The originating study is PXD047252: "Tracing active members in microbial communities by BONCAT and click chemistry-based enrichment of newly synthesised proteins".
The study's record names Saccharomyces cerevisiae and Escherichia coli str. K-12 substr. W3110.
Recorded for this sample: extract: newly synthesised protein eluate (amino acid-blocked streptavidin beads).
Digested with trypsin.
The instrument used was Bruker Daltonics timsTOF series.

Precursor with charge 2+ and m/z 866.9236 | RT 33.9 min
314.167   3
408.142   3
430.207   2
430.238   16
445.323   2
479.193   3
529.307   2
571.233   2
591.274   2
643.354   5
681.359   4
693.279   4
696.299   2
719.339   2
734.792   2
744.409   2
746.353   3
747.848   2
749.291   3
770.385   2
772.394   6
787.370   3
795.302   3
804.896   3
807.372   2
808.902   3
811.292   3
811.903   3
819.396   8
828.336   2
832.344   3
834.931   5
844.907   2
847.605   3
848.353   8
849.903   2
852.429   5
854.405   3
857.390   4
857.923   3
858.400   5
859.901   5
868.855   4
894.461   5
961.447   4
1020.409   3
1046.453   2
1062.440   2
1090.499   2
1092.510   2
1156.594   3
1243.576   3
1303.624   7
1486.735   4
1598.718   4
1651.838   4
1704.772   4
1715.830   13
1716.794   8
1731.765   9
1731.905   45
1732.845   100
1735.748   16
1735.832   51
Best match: AGLGMM(+15.99)DGVLENVPSAR [near certain, 99%]
Modified residues: oxidation on M6; Molecular formula: C71H121N21O25S2; Bonds covered: 9 of 16; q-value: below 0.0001; Stretches of unproven order: A1-L3, G4-M5, D7-G8, P14-R17
Peak identities:
* 430.238 = y4
* 848.353 = b9
* 1303.624 = b13
* 772.394 = y7
* 858.400 = prec-NH3++
* 643.354 = y6
* 961.447 = b10
* 1156.594 = y11
* 857.923 = prec-H2O++
* 746.353 = y14++
* 749.291 = b8
* 1090.499 = b11
* 430.207 = b5
* 529.307 = y5